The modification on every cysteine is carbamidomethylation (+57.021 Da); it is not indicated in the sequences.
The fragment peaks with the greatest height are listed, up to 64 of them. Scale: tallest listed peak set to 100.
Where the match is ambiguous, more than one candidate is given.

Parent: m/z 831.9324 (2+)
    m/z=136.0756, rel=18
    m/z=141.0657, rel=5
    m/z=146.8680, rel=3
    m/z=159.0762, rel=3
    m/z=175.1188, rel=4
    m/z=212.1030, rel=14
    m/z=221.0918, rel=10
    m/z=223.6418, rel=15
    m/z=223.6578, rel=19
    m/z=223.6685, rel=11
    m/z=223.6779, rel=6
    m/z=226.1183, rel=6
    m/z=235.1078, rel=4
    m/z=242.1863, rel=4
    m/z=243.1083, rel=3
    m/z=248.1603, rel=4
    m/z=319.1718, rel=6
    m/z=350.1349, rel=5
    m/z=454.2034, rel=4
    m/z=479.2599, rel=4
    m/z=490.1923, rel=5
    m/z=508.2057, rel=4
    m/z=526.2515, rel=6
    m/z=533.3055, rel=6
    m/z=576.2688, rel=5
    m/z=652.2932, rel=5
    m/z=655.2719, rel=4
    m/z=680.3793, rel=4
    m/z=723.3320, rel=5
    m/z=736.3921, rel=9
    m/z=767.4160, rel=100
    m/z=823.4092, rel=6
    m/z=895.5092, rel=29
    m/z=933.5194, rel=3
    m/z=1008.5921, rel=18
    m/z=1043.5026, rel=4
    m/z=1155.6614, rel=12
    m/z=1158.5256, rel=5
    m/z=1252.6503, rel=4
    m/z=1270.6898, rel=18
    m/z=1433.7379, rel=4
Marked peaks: 175.1188 is y1 | 319.1718 is y3 | 533.3055 is y5 | 767.4160 is y7 | 895.5092 is y8 | 1008.5921 is y9 | 1155.6614 is y10 | 1270.6898 is y11 | 159.0762 is b2 | 508.2057 is b5 | 655.2719 is b6 | 141.0657 is b2-H2O | 212.1030 is b3-H2O | 490.1923 is b5-H2O | 235.1078 is int. AY | 242.1863 is int. LK | 350.1349 is int. AYD | 136.0756 is imm Y
Shortlist: {"GTAYDFLKPHTIGSR": 0.99}
Modified residues: none | Formula: C75H115N21O22 | Error: -1.4 ppm | Explained intensity: 63% | Bond coverage: 9 of 14 | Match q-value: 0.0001 | Residues the ladder does not order: G1-T2, A3-Y4, P9-H10, T11-I12, G13-S14
Likely also present: YGANVDGYSPIYDTK [z=2] - 221.0918 is b2 | 248.1603 is y2 | 526.2515 is y4 | 736.3921 is y6 | 1043.5026 is y9 | 1158.5256 is y10

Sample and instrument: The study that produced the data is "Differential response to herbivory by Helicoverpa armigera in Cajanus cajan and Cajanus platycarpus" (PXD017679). organism=Cajanus cajan. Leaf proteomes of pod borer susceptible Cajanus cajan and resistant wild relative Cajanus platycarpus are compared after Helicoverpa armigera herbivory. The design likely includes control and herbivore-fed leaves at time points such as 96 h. The sample: material: leaf. enzyme=trypsin. Acquired on Q Exactive HF.